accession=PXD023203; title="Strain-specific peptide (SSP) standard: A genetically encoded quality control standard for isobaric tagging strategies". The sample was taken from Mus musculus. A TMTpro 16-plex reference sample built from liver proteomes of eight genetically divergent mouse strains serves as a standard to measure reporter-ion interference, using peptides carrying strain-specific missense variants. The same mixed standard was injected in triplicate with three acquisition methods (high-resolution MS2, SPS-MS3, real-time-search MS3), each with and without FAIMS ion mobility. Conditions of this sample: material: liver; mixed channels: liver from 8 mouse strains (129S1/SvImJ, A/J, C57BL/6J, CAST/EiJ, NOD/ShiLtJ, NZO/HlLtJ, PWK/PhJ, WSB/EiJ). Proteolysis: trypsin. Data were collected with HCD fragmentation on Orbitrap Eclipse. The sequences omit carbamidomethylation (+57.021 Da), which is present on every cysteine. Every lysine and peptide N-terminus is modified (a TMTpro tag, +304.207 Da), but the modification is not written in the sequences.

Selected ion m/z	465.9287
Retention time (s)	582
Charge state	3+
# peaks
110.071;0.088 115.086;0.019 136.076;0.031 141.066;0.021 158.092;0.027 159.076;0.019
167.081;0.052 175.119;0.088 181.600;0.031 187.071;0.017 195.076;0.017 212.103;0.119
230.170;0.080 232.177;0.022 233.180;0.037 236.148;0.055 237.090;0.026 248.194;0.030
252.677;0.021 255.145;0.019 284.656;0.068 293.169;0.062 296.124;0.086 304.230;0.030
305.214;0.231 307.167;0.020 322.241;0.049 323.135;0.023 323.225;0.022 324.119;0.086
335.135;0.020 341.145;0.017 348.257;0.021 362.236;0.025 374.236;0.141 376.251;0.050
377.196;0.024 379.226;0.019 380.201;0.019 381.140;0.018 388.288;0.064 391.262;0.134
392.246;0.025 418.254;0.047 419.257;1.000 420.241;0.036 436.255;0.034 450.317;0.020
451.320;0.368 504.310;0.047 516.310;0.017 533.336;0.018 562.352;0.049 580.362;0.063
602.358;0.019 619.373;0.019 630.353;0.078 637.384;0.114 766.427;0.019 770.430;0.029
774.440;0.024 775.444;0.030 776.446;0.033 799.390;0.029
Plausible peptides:
#1 NPNEGEK - 0.99
Calculated monoisotopic mass: 1394.7651 Da
Error: -0.6 ppm
Cleavages seen: 6 of 6
Species: Mus musculus
Neutral mass: 1394.764 Da
Order not shown by the fragments: none
Ions assigned:
451.32: y1
580.36: y2
637.38: y3
766.43: y4
419.26: b1
516.31: b2
630.35: b3
562.35: y2-18
619.37: y3-18
799.39: b5-17
391.26: a1
602.36: a3
159.08: int(EG-28)
187.07: int(EG)
212.10: int(PN)
323.14: int(PNE-18)
341.15: int(PNE)
305.21: whole tag